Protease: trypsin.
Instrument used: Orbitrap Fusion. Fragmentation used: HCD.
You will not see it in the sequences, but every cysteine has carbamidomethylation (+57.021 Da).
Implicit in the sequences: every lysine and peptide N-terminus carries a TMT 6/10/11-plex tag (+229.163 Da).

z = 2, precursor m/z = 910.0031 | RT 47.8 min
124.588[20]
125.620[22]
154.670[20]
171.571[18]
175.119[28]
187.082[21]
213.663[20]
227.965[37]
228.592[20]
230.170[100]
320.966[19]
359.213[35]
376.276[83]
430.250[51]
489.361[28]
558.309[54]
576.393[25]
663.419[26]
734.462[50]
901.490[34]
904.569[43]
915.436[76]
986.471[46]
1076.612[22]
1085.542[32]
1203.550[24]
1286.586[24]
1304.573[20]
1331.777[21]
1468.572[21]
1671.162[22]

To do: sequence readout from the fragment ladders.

Taking the precursor at m/z 910.0031 with its charge of 2+, we get a neutral mass of 1817.992 Da.

Here is the y series, read from the C-terminus and starting from water plus a proton (19.018):
y1 376.276: +357.258 = K(+229.16)
y2 489.361: +113.085 = L/I
y3 576.393: +87.032 = S
y4 663.419: +87.026 = S
y5 734.462: +71.043 = A
y7 904.569: +170.107 = a gap that could be A + V, or G + L/I
y9 1076.612: +172.043 = a gap that could be D + G
Spacing between the final y ion and MH+: 742.39 = residues left unassigned

b series, reading in from the N-terminus, initial value a proton (1.007):
b1 359.213: +358.206 = E with the terminal +229.16
b2 430.250: +71.037 = A
b3 558.309: +128.059 = Q
b ion 915.436: +357.127 = residues left unassigned
b ion 986.471: +71.035 = A
b ion 1085.542: +99.071 = V

Between the cleavages of b 558.309 and y 1076.612, by the precursor mass: 185.09 = a gap that could be A + N, or G + Q

Together the steps give EAQ(185.09 Da)(172.043 Da)AVASSLK, with each open stretch written as its mass. L stands for leucine or isoleucine, which have the same mass.

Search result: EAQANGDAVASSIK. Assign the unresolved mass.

185.09: AN, 185.080 by calculation
172.043: GD, 172.048 by calculation
The peptide's calculated mass is 1817.989 Da.

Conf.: secure
Marked peaks:
cleaved tag 230.170
b1 359.213
y1 376.276
b2 430.250
y2 489.361
b3 558.309
y3 576.393
y4 663.419
y5 734.462
precursor-NH3²⁺ 901.490
y7 904.569
b7 915.436
b8 986.471
y9 1076.612
b9 1085.542